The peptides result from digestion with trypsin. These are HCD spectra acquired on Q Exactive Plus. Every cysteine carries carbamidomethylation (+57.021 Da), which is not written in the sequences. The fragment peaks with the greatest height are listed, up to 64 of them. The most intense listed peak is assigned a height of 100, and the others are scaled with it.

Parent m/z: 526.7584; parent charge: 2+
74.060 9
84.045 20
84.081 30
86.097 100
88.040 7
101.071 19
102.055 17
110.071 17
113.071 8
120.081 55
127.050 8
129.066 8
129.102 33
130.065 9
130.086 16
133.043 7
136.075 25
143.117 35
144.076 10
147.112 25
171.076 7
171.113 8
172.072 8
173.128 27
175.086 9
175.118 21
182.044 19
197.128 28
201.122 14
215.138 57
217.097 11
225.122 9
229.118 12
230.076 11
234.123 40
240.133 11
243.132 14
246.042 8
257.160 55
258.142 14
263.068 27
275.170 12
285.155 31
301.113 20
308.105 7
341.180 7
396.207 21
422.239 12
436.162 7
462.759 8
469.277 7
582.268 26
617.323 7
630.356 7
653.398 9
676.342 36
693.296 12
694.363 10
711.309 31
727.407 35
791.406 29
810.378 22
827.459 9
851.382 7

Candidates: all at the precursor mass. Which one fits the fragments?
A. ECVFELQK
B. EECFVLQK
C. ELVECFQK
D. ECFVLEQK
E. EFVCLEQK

Candidate C: ELVECFQK. Series b and y, matched ions: 2 for A, 2 for B, 7 for C, 2 for D and 2 for E.

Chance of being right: 99%
Fragment annotation:
  84.05 E-H2O immonium
  84.08 K-NH3 immonium
  86.10 L/I immonium
  101.07 Q immonium
  102.06 a1
  120.08 F immonium
  129.10 y1-H2O
  130.09 y1-NH3
  133.04 C(cam) immonium
  147.11 y1
  215.14 a2
  225.12 b2-H2O
  243.13 b2
  257.16 y2-H2O
  258.14 y2-NH3
  275.17 y2
  422.24 y3
  436.16 int CFQ
  582.27 y4
  693.30 y5-H2O
  711.31 y5
  810.38 y6